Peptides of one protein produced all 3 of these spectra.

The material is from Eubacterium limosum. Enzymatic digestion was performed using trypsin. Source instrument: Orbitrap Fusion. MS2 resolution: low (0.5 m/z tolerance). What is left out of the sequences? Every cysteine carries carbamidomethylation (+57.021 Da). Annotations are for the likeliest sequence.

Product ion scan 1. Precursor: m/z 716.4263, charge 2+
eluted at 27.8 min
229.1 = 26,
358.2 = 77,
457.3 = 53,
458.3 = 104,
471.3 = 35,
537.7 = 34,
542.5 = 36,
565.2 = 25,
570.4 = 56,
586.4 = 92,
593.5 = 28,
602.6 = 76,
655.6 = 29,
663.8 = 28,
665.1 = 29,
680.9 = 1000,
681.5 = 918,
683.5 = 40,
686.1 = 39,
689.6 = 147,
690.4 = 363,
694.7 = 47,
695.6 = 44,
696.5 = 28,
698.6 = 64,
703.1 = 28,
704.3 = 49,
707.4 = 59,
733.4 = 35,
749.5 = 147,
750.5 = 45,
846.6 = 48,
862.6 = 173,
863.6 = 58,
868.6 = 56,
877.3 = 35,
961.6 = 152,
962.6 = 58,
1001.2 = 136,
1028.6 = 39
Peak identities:
458.3 → y4
586.4 → y5
749.5 → y6
862.6 → y7
961.6 → y8
602.6 → y10^2
229.1 → b2
358.2 → b3
471.3 → b4
570.4 → b5
683.5 → b6
846.6 → b7
542.5 → a5
750.5 → y6 M+1
863.6 → y7 M+1
962.6 → y8 M+1
Suggested sequence: IDEIVLYKPLTK (99%)

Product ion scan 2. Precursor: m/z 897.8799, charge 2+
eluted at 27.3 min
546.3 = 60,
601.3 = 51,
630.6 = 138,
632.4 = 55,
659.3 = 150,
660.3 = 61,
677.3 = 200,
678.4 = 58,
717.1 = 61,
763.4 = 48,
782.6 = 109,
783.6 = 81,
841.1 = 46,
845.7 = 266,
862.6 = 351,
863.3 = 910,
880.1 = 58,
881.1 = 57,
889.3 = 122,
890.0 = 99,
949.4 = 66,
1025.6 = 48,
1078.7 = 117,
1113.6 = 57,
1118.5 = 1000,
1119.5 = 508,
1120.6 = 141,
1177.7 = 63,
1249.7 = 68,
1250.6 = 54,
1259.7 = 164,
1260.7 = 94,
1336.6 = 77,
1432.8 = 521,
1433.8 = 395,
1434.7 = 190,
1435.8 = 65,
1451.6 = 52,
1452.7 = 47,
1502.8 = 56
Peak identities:
632.4 → y5
763.4 → y6
1118.5 → y9
1249.7 → y10
1336.6 → y11
1451.6 → y12
546.3 → b5
677.3 → b6
659.3 → b6-H2O
889.3 → precursor-H2O^2
660.3 → b6-H2O M+1
678.4 → b6 M+1
1119.5 → y9 M+1
1452.7 → y12 M+1
Suggested sequence: TEIDSMPEEMDEVNR (99%)

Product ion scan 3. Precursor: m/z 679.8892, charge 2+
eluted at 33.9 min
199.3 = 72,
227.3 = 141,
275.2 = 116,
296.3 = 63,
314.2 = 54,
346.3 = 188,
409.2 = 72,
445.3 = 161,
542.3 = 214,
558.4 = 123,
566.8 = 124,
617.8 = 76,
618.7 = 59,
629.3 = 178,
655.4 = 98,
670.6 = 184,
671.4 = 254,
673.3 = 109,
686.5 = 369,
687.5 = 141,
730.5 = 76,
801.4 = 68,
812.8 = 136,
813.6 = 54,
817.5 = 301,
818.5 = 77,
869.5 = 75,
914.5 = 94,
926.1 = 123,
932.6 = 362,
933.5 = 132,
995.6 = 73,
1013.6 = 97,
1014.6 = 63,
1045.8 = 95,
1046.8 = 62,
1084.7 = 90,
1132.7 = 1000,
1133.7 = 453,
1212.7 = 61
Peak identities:
275.2 → y3
346.3 → y4
445.3 → y5
558.4 → y6
629.3 → y7
686.5 → y8
817.5 → y9
932.6 → y10
1045.8 → y11
1132.7 → y12
566.8 → y12^2
227.3 → b2
314.2 → b3
542.3 → b5
673.3 → b6
730.5 → b7
801.4 → b8
914.5 → b9
1013.6 → b10
1084.7 → b11
1212.7 → b13
296.3 → b3-H2O
655.4 → b6-H2O
995.6 → b10-H2O
199.3 → a2
687.5 → y8 M+1
818.5 → y9 M+1
933.5 → y10 M+1
1014.6 → b10 M+1
1046.8 → y11 M+1
1133.7 → y12 M+1
Suggested sequence: IISLDMGALVAGAK (99%)

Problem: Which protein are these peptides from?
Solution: Chaperone protein ClpB (clpB, A0ABT5UIP6).

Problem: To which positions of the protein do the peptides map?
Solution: IISLDMGALVAGAK (242-255), TEIDSMPEEMDEVNR (408-422), IDEIVLYKPLTK (767-778).

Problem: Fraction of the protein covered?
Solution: That is 41 of 867 residues, so 5%.